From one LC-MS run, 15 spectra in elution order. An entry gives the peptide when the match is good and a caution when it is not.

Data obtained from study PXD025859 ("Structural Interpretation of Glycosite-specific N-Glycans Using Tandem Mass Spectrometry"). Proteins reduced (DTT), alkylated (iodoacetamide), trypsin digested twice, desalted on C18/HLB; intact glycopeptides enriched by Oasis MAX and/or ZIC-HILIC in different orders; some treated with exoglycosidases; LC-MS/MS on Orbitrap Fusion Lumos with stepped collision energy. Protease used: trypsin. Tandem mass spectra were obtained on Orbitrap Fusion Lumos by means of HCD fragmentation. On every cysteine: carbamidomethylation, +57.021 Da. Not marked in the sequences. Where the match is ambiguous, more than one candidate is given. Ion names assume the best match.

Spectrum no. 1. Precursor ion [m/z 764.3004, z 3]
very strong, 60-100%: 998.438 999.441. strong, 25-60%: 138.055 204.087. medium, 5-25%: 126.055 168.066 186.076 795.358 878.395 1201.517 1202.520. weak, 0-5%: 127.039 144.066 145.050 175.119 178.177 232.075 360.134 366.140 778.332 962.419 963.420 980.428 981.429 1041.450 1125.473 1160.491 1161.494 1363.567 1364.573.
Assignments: none
Top hit: unknown

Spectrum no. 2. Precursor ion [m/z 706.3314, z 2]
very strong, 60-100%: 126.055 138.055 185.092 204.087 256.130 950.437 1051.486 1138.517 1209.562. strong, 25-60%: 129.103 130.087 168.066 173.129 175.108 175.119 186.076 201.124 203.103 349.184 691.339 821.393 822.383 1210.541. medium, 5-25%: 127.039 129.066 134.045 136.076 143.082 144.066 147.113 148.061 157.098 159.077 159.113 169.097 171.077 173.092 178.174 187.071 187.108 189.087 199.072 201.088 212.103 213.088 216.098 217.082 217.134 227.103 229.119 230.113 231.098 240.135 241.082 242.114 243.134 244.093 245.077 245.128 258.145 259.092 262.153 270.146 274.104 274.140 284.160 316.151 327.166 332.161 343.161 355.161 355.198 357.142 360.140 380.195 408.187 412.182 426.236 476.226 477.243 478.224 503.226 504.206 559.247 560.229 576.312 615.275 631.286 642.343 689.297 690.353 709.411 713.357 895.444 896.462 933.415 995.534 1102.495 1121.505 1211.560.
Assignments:
| m/z | ion |
|---|---|
| 1138.517 | y10 |
| 185.092 | b2-H2O |
| 950.437 | y8 |
| 1209.562 | y11 |
| 1051.486 | y9 |
| 256.130 | b3-H2O |
| 822.383 | y7 |
| 203.103 | b2 |
| 175.108 | a2 |
| 175.119 | y1 |
| 691.339 | y6 |
| 349.184 | y3 |
| 477.243 | y4 |
| 274.140 | b3 |
| 245.128 | y2-NH3 |
| 933.415 | y8-NH3 |
| 343.161 | b4-H2O |
| 332.161 | y3-NH3 |
| 576.312 | y5 |
| 262.153 | y2 |
Top hit: TTASTQMN[+0.9840]VQSSR 55%; TTASTQ[+0.9840]MNVQSSR 40%

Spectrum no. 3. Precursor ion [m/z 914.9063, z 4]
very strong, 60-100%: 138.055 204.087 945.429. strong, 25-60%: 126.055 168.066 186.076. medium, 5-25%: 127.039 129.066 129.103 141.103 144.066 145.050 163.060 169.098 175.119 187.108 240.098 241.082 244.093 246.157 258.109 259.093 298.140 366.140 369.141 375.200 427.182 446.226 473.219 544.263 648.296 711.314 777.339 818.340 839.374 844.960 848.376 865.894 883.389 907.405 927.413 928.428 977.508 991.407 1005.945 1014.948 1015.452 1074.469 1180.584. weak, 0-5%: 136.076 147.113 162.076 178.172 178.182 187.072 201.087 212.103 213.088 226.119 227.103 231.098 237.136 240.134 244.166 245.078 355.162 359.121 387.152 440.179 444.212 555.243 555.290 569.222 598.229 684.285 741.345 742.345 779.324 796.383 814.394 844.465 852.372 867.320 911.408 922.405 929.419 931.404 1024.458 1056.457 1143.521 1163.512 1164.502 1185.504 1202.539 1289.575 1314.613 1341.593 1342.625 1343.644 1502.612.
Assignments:
| m/z | ion |
|---|---|
| 945.429 | y9 |
| 648.296 | y6 |
| 473.219 | y9²⁺ |
| 777.339 | y7 |
| 298.140 | internal-EPA |
| 240.098 | b2-H2O |
| 848.376 | y8 |
| 258.109 | b2 |
| 1074.469 | y10 |
| 927.413 | y9-H2O |
| 1015.452 | b18²⁺+i |
| 369.141 | b3-H2O |
| 241.082 | b2-NH3 |
| 246.157 | y2 |
| 1014.948 | b18²⁺ |
| 175.119 | y1 |
| 427.182 | internal-PAEE |
| 1005.945 | b18-H2O²⁺ |
| 375.200 | y3 |
| 555.243 | internal-PAEEQ |
| 387.152 | b3 |
| 684.285 | internal-PAEEQE |
| 1056.457 | b29³⁺ |
| 929.419 | b8 |
| 1163.512 | b21²⁺ |
| 1185.504 | y11-NH3 |
| 1202.539 | y11 |
| 240.134 | internal-APA |
| 444.212 | internal-EGEK |
| 796.383 | b7-H2O |
| 355.162 | internal-QEP |
| 911.408 | b8-H2O |
| 440.179 | b4-H2O |
| 569.222 | b5-H2O |
| 814.394 | b7 |
| 1502.612 | b13 |
Top hit: EQEAEKVDEEEGEKTEPAPAEEQEPAEGTDQ[+0.9840]AR 98%
PTMs: deamidation on Q31
Intensity explained: 31%
Protein: A-kinase anchor protein 12 (Akap12, Q9WTQ5)

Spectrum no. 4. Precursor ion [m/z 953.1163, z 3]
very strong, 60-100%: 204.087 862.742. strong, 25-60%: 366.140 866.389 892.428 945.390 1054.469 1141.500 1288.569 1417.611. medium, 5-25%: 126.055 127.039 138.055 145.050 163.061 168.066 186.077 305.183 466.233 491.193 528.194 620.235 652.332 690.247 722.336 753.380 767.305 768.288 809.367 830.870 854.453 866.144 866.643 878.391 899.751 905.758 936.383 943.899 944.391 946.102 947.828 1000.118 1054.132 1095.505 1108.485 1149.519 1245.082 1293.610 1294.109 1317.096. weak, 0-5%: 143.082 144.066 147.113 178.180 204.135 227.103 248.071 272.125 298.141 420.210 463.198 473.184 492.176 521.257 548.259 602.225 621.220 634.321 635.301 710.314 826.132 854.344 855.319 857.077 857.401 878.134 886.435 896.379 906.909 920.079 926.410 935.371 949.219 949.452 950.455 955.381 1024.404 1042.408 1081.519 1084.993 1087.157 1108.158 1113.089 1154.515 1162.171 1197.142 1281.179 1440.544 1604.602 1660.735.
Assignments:
| m/z | ion |
|---|---|
| 862.742 | y24³⁺ |
| 1294.109 | y24²⁺+i |
| 1293.610 | y24²⁺ |
| 1245.082 | y23²⁺ |
| 466.233 | b5 |
| 905.758 | y25³⁺ |
| 272.125 | b3 |
| 143.082 | b2 |
| 1081.519 | y20²⁺ |
| 147.113 | y1 |
Top hit: AAQ[+0.9840]PPTETAESSQAEEEKDAVDEAKPK 35%

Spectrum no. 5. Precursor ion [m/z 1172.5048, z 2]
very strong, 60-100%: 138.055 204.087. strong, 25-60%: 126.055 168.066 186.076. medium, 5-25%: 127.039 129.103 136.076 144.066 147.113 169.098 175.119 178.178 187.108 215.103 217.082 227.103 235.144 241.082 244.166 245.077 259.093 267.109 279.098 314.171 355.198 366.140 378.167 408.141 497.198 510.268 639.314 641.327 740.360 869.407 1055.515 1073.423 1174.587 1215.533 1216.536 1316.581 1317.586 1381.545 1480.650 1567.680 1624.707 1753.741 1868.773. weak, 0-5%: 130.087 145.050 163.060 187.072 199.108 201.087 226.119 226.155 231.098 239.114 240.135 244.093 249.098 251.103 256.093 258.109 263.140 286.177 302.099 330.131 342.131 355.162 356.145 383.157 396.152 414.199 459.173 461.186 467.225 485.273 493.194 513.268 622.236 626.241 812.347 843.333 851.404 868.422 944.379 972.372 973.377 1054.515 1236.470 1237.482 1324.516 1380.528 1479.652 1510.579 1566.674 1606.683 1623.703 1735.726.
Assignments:
| m/z | ion |
|---|---|
| 136.076 | imm(Y) |
| 215.103 | b2 |
| 244.166 | y2 |
| 314.171 | b3 |
| 129.103 | y1-H2O |
| 510.268 | y4 |
| 1317.586 | y11+i |
| 187.108 | a2 |
| 355.198 | y3-H2O |
| 1316.581 | y11 |
| 497.198 | internal-Q[+0.9840]TQ[+0.9840]H |
| 1216.536 | y10+i |
| 378.167 | internal-DVY |
| 740.360 | y6 |
| 1215.533 | y10 |
| 1480.650 | y12+i |
| 869.407 | y7 |
| 147.113 | y1 |
| 408.141 | internal-YDE |
| 1567.680 | y13+i |
| 639.314 | y5 |
| 1479.652 | y12 |
| 1623.703 | y14 |
| 493.194 | internal-DVYD |
| 226.155 | y2-H2O |
| 396.152 | internal-Q[+0.9840]HE |
| 302.099 | internal-DEG |
| 1566.674 | y13 |
| 812.347 | y14²⁺ |
| 130.087 | y1-NH3 |
| 286.177 | a3 |
| 1606.683 | y14-NH3 |
| 1735.726 | y15-NH3 |
Top hit: VDVYDEGSYTCSVQ[+0.9840]TQ[+0.9840]HEPK 98%
PTMs: deamidation on Q14 and deamidation on Q16
Intensity explained: 32%

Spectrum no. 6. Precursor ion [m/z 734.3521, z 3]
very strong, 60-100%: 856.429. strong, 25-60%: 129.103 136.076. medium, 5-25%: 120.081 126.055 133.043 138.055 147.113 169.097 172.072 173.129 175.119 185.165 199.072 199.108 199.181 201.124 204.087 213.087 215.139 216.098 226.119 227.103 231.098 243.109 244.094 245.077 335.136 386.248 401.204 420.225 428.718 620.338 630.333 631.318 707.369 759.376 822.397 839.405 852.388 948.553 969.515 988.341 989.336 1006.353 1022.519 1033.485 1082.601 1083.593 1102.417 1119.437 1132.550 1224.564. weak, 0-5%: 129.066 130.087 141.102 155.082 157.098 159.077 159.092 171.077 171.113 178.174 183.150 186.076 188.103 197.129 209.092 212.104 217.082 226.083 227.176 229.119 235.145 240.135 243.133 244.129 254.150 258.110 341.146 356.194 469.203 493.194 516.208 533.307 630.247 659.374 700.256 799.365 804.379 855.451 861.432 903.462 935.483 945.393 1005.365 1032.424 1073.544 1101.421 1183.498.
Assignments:
| m/z | ion |
|---|---|
| 856.429 | y7 |
| 175.119 | y1 |
| 969.515 | y8 |
| 428.718 | y7²⁺ |
| 1082.601 | y9 |
| 1006.353 | b9 |
| 839.405 | y7-NH3 |
| 631.318 | y5 |
| 759.376 | y6 |
| 216.098 | b2 |
| 989.336 | b9-NH3 |
| 1102.417 | b10-NH3 |
| 199.072 | b2-NH3 |
| 1119.437 | b10 |
| 133.043 | imm(C(cam)) |
| 988.341 | b9-H2O |
| 516.208 | b5 |
| 630.247 | b6 |
| 188.103 | a2 |
| 1101.421 | b10-H2O |
| 700.256 | b7-NH3 |
Top hit: NTNDANSCQ[+0.9840]IIIPQNQVN[+0.9840]R 35%; NTNDANSCQ[+0.9840]IIIPQNQ[+0.9840]VNR 15%; NTNDANSCQ[+0.9840]IIIPQ[+0.9840]NQVNR 15%; NTNDANSCQ[+0.9840]IIIPQN[+0.9840]QVNR 10%

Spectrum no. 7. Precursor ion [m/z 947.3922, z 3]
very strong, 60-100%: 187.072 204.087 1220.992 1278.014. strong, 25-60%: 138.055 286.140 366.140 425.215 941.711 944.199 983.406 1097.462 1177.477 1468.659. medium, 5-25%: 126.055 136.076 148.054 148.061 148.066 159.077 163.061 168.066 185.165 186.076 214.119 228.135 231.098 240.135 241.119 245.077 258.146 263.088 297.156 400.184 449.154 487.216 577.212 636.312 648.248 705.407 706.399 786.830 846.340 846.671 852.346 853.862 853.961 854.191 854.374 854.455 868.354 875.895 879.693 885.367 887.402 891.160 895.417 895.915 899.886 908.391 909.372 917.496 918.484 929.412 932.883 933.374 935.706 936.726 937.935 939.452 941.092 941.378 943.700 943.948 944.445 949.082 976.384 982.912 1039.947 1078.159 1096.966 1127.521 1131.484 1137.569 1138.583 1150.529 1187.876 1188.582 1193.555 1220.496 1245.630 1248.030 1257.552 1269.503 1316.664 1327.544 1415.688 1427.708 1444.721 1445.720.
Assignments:
| m/z | ion |
|---|---|
| 1278.014 | y22²⁺ |
| 1220.992 | y21²⁺ |
| 187.072 | b2 |
| 286.140 | b3 |
| 983.406 | y17²⁺ |
| 1177.477 | y20²⁺ |
| 941.711 | precursor-NH3³⁺ |
| 1097.462 | y19²⁺ |
| 1269.503 | y22-NH3²⁺ |
| 159.077 | a2 |
| 885.367 | y23³⁺ |
| 941.378 | precursor-H2O³⁺ |
| 400.184 | b4 |
| 1039.947 | y18²⁺ |
| 868.354 | y15²⁺ |
| 852.346 | y22³⁺ |
| 932.883 | y16²⁺ |
| 487.216 | b5 |
| 258.146 | a3 |
| 1327.544 | y23²⁺ |
| 786.830 | y14²⁺ |
| 136.076 | imm(Y) |
Top hit: DAVNSCDITEYCTGDSGQ[+0.9840]CPPN[+0.9840]LHK 25%

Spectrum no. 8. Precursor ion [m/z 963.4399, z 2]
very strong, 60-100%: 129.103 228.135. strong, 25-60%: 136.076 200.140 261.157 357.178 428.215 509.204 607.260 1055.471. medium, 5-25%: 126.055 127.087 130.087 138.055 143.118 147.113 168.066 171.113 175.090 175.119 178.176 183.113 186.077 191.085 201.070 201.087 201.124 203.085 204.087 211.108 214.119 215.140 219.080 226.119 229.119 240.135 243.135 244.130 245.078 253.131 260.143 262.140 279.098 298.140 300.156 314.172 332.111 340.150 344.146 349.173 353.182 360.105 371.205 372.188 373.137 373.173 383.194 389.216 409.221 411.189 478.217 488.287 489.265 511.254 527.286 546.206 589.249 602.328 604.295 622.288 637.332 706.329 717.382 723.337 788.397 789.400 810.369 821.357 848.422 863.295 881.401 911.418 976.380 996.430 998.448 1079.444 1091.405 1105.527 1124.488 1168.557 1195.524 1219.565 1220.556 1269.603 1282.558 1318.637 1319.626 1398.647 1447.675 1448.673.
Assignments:
| m/z | ion |
|---|---|
| 129.103 | y1-H2O |
| 607.260 | b5 |
| 261.157 | y2 |
| 372.188 | y3-H2O |
| 219.080 | b2 |
| 589.249 | b5-H2O |
| 147.113 | y1 |
| 332.111 | b3-H2O |
| 604.295 | y5 |
| 706.329 | b6 |
| 1220.556 | y10 |
| 1319.626 | y11 |
| 191.085 | a2 |
| 244.130 | y2-NH3 |
| 821.357 | b7 |
| 1448.673 | y12 |
| 130.087 | y1-NH3 |
| 373.173 | y3-NH3 |
| 717.382 | y6 |
| 201.070 | b2-H2O |
| 489.265 | y4 |
| 1105.527 | y9 |
| 478.217 | b4 |
| 848.422 | y7 |
Top hit: MSMKEVDEQMLN[+0.9840]VQ[+0.9840]NK 50%; MSMKEVDEQMLN[+0.9840]VQN[+0.9840]K 35%; MSMKEVDEQ[+0.9840]MLN[+0.9840]VQNK 5%

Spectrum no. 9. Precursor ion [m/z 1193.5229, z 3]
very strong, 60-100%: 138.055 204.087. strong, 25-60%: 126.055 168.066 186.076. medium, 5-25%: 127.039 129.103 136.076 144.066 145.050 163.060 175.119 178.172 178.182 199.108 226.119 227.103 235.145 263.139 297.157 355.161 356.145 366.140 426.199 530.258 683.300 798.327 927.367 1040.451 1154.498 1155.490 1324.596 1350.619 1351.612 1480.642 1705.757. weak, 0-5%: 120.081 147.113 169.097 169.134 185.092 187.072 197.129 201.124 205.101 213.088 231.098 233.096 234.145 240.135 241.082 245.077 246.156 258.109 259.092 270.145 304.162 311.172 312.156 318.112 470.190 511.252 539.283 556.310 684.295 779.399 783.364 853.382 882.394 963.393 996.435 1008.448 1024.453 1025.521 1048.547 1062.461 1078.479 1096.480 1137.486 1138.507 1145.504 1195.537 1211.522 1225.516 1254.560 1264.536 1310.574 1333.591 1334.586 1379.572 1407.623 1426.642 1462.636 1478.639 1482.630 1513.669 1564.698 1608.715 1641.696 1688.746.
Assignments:
| m/z | ion |
|---|---|
| 1351.612 | y12 |
| 136.076 | imm(Y) |
| 235.145 | a2 |
| 1705.757 | y15 |
| 927.367 | y8 |
| 1155.490 | y10 |
| 129.103 | y1-H2O |
| 355.161 | internal-PQE |
| 683.300 | y6 |
| 798.327 | y7 |
| 1040.451 | y9 |
| 199.108 | y3²⁺ |
| 263.139 | b2 |
| 1324.596 | b12 |
| 1480.642 | y13 |
| 511.252 | y4 |
| 147.113 | y1 |
| 234.145 | y2 |
| 1225.516 | b11 |
| 1334.586 | y12-NH3 |
| 1096.480 | b10 |
| 312.156 | internal-PVN[+0.9840] |
| 1333.591 | y12-H2O |
| 1462.636 | y13-H2O |
| 853.382 | y15²⁺ |
| 1407.623 | b13-H2O |
| 1254.560 | y11 |
| 1608.715 | y14 |
| 1513.669 | y27²⁺ |
| 1078.479 | b10-H2O |
Top hit: YVSSDGTEKEEVTMQGMPQEPVN[+0.9840]IEDGDNYSK at M+1 80%; YVSSDGTEKEEVTMQ[+0.9840]GMPQEPVN[+0.9840]IEDGDNYSK 5%
Protein: Ankyrin-2 (Ank2, Q8C8R3)

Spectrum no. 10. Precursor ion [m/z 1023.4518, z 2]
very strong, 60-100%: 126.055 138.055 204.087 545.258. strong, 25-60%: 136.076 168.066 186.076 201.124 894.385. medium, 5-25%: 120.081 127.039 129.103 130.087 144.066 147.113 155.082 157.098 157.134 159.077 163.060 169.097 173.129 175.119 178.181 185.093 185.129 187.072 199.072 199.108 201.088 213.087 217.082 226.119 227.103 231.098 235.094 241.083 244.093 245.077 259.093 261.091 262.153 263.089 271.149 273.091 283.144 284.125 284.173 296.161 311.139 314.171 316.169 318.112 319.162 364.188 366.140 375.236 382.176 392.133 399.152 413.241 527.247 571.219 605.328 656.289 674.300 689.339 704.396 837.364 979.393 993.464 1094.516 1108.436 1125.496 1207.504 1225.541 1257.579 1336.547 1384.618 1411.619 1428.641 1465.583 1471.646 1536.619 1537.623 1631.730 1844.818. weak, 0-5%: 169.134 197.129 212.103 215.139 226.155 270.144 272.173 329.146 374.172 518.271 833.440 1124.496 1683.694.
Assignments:
| m/z | ion |
|---|---|
| 545.258 | y5 |
| 136.076 | imm(Y) |
| 894.385 | y8 |
| 129.103 | y1-H2O |
| 185.129 | b2 |
| 319.162 | y3 |
| 157.134 | a2 |
| 316.169 | b3 |
| 399.152 | internal-PQ[+0.9840]GD |
| 147.113 | y1 |
| 656.289 | y6-H2O |
| 674.300 | y6 |
| 527.247 | y5-H2O |
| 284.125 | internal-PQ[+0.9840]G |
| 1125.496 | y10+i |
| 392.133 | internal-MME |
| 130.087 | y1-NH3 |
| 837.364 | y7 |
| 1225.541 | y11 |
| 1124.496 | y10 |
Top hit: ALMMESGTTMVGYQ[+0.9840]PQ[+0.9840]GDK 99%
PTMs: deamidation on Q14 and deamidation on Q16
Intensity explained: 24%

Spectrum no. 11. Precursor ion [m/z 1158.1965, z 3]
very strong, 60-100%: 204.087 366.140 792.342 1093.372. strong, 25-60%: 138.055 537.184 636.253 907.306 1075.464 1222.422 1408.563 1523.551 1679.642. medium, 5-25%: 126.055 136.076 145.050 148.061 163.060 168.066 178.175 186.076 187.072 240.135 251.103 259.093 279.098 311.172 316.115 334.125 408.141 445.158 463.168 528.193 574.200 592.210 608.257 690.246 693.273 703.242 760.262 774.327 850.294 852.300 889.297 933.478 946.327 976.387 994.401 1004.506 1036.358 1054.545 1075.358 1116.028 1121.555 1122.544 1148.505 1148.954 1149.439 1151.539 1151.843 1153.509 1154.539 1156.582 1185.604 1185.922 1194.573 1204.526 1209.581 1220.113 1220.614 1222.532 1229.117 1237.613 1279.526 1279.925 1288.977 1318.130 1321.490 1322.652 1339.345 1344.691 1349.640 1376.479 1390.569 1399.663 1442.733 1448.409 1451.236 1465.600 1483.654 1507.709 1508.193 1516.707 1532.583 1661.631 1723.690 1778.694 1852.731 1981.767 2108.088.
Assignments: none
Top hit: unidentified

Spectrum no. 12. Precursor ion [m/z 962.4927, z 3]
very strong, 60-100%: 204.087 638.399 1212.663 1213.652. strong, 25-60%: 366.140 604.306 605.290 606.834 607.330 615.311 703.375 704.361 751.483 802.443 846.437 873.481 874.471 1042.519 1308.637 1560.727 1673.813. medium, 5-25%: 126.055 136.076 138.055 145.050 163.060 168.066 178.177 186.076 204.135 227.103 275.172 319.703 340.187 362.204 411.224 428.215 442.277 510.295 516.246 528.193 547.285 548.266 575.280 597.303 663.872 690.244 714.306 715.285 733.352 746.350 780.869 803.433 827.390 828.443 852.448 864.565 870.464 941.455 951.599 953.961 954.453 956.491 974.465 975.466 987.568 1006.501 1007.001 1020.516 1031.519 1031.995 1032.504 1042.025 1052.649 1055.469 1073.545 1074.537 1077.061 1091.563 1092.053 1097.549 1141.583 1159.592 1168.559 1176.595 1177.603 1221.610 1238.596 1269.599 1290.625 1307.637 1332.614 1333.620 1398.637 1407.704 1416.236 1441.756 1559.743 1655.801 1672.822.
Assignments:
| m/z | ion |
|---|---|
| 1212.663 | y13 |
| 1673.813 | b16 |
| 846.437 | b8 |
| 604.306 | y7 |
| 606.834 | y13²⁺ |
| 703.375 | y8 |
| 873.481 | y10 |
| 1560.727 | b15 |
| 802.443 | y9 |
| 1032.504 | b10 |
| 547.285 | y6 |
| 1020.516 | y21²⁺ |
| 340.187 | internal-LPQ[+0.9840] |
| 733.352 | b7 |
| 411.224 | internal-PQ[+0.9840]IA |
| 204.135 | y2 |
| 362.204 | y4 |
| 1655.801 | b16-H2O |
| 428.215 | b4 |
| 575.280 | b5 |
| 510.295 | internal-PQ[+0.9840]IAV |
| 1333.620 | b13+i |
| 1077.061 | y22²⁺ |
| 275.172 | y3 |
| 870.464 | y18²⁺ |
| 1332.614 | b13 |
| 956.491 | precursor-H2O³⁺ |
Top hit: LQDAFSAIGQ[+0.9840]NADLDLPQ[+0.9840]IAVVGGQSAGK 50%; LQDAFSAIGQN[+0.9840]ADLDLPQ[+0.9840]IAVVGGQSAGK 40%

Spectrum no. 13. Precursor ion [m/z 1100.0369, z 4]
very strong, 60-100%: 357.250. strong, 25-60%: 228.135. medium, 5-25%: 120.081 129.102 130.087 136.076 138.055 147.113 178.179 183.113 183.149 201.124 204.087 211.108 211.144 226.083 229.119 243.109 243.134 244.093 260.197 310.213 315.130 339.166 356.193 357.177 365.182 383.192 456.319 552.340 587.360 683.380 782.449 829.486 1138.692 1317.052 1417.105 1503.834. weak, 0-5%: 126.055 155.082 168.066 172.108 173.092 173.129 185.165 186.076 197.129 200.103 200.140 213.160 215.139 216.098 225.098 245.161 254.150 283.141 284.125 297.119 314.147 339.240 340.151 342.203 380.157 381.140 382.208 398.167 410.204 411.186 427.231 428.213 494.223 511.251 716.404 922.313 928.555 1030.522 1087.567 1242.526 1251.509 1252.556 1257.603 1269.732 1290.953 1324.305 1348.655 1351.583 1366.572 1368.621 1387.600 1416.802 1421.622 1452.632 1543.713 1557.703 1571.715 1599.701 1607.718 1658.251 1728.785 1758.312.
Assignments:
| m/z | ion |
|---|---|
| 357.250 | y3 |
| 228.135 | b2 |
| 183.149 | internal-PI-CO |
| 147.113 | y1 |
| 211.144 | internal-PI |
| 1138.692 | y10 |
| 683.380 | internal-PIVLEM |
| 183.113 | internal-TV-H2O |
| 211.108 | b2-NH3 |
| 357.177 | b3 |
| 456.319 | y4 |
| 260.197 | y2 |
| 310.213 | internal-PIV |
| 136.076 | imm(Y) |
| 129.102 | y1-H2O |
| 244.093 | internal-NQ[+0.9840] |
| 1503.834 | y13 |
| 243.134 | internal-EI |
| 552.340 | internal-PIVLE |
| 120.081 | imm(F) |
| 339.166 | b3-H2O |
| 130.087 | y1-NH3 |
| 315.130 | internal-NQ[+0.9840]A |
| 587.360 | y5 |
| 201.124 | internal-TV |
| 829.486 | y7 |
| 1269.732 | y11 |
| 716.404 | y6 |
| 1416.802 | y12 |
| 200.140 | a2 |
| 928.555 | y8 |
| 511.251 | b5-H2O |
| 213.160 | internal-IV |
| 339.240 | y3-H2O |
| 173.129 | internal-TV-CO |
| 410.204 | b4-H2O |
| 340.151 | b3-NH3 |
| 216.098 | internal-NQ[+0.9840]-CO |
| 155.082 | internal-PG |
| 411.186 | b4-NH3 |
| 342.203 | internal-VLE |
| 215.139 | internal-EI-CO |
| 428.213 | b4 |
| 185.165 | internal-IV-CO |
| 197.129 | internal-VP |
| 225.098 | internal-HS |
| 173.092 | internal-AT |
Top hit: LNQ[+0.9840]ATVTSNRPGLFYGQCSEICGSN[+0.9840]HSFMPIVLEMVPLK 25%; LNQ[+0.9840]ATVTSNRPGLFYGQ[+0.9840]CSEICGSNHSFMPIVLEMVPLK 20%; LNQ[+0.9840]ATVTSN[+0.9840]RPGLFYGQCSEICGSNHSFMPIVLEMVPLK 20%

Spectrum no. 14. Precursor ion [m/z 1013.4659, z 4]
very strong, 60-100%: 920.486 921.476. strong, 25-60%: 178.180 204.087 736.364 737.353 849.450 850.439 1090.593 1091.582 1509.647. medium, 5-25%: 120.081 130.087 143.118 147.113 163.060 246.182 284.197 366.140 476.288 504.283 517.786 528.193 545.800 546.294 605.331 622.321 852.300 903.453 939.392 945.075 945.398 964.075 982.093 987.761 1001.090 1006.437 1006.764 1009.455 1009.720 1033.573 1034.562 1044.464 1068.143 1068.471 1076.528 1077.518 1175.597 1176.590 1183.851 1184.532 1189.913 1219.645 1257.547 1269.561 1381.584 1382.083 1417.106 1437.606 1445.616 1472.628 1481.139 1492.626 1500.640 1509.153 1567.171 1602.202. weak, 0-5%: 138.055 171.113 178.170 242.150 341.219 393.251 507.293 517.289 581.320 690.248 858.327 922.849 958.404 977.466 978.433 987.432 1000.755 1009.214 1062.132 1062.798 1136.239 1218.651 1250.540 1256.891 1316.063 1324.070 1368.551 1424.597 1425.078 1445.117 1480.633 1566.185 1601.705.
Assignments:
| m/z | ion |
|---|---|
| 920.486 | y8 |
| 1509.647 | b29²⁺ |
| 849.450 | y7 |
| 736.364 | y6 |
| 1090.593 | y10 |
| 147.113 | y1 |
| 1481.139 | b28²⁺ |
| 1445.616 | b27²⁺ |
| 1175.597 | b11 |
| 143.118 | a2 |
| 1382.083 | b25²⁺+i |
| 504.283 | b5 |
| 1417.106 | b26²⁺ |
| 1076.528 | b10 |
| 1033.573 | y9 |
| 1602.202 | b31²⁺+i |
| 246.182 | y2 |
| 1009.455 | precursor-NH3⁴⁺+i |
| 545.800 | y10²⁺ |
| 284.197 | b3 |
| 622.321 | y5 |
| 1500.640 | b29-H2O²⁺ |
| 903.453 | y8-NH3 |
| 130.087 | y1-NH3 |
| 476.288 | a5 |
| 1381.584 | b25²⁺ |
| 1472.628 | b28-NH3²⁺ |
| 120.081 | imm(F) |
| 605.331 | b6 |
| 977.466 | b9 |
| 507.293 | y4 |
| 1601.705 | b31²⁺ |
| 1324.070 | b24²⁺ |
| 517.289 | y9²⁺ |
| 341.219 | b4 |
| 1250.540 | b23²⁺ |
| 1218.651 | y12 |
| 242.150 | internal-AGI |
| 1009.214 | precursor-NH3⁴⁺ |
| 171.113 | b2 |
| 1566.185 | b30²⁺ |
| 581.320 | y11²⁺ |
| 393.251 | y3 |
Top hit: GILGYTEDQVVSCDFN[+0.9840]SNSHSSTFDAGAGIALNDNFVK 45%; GILGYTEDQVVSCDFNSN[+0.9840]SHSSTFDAGAGIALNDNFVK 40%; GILGYTEDQ[+0.9840]VVSCDFNSNSHSSTFDAGAGIALNDNFVK 5%

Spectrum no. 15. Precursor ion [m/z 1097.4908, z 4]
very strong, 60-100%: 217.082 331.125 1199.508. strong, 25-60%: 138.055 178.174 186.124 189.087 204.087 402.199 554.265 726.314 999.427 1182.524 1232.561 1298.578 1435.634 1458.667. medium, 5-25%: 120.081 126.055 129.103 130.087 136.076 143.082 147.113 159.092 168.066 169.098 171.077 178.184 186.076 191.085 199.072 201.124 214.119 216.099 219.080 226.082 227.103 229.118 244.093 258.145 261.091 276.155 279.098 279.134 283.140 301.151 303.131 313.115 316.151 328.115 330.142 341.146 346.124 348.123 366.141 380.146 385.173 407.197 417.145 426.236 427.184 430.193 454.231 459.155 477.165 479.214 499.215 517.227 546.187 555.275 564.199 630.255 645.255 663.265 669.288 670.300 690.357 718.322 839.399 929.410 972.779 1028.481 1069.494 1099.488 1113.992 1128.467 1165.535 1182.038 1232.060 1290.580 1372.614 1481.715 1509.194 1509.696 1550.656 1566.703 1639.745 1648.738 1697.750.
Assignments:
| m/z | ion |
|---|---|
| 217.082 | internal-ES |
| 331.125 | b3 |
| 1199.508 | y10 |
| 554.265 | y4 |
| 189.087 | internal-ES-CO |
| 1182.524 | y21²⁺ |
| 1435.634 | y12 |
| 726.314 | y6 |
| 1232.561 | y22²⁺+i |
| 402.199 | a4 |
| 1298.578 | y11 |
| 999.427 | y8 |
| 1458.667 | y26²⁺ |
| 136.076 | imm(Y) |
| 430.193 | b4 |
| 120.081 | imm(F) |
| 316.151 | internal-SEV |
| 348.123 | internal-SME |
| 1509.696 | y27²⁺+i |
| 1113.992 | y20²⁺ |
| 1128.467 | y9 |
| 341.146 | internal-PEN |
| 129.103 | y1-H2O |
| 191.085 | internal-SM-CO |
| 276.155 | y2 |
| 258.145 | y2-H2O |
| 1232.060 | y22²⁺ |
| 199.072 | b2-NH3 |
| 454.231 | internal-PENI |
| 328.115 | internal-ESE-H2O |
| 216.099 | b2 |
| 346.124 | internal-ESE |
| 407.197 | y3 |
| 1566.703 | y28²⁺ |
| 227.103 | internal-PE |
| 499.215 | b5-H2O |
| 1550.656 | y13 |
| 839.399 | y7 |
| 219.080 | internal-SM |
| 147.113 | y1 |
| 261.091 | internal-ME |
| 201.124 | internal-EV-CO |
| 517.227 | b5 |
| 630.255 | b6-H2O |
| 972.779 | y26³⁺ |
| 279.098 | internal-YD |
| 313.115 | b3-H2O |
| 1509.194 | y27²⁺ |
| 690.357 | internal-PENIVH |
| 244.093 | internal-QN[+0.9840] |
| 130.087 | y1-NH3 |
| 669.288 | y5 |
| 380.146 | internal-YDT |
| 303.131 | a3 |
| 718.322 | y12²⁺ |
| 479.214 | y12³⁺ |
| 477.165 | internal-MESE |
| 229.118 | internal-EV |
Top hit: SQN[+0.9840]VSMESEVYDTPENIVHGSGSQLFDHVAECLGDFMEK 60%; SQ[+0.9840]NVSMESEVYDTPENIVHGSGSQLFDHVAECLGDFMEK 40%
Protein: Hexokinase-1 (Hk1, P17710)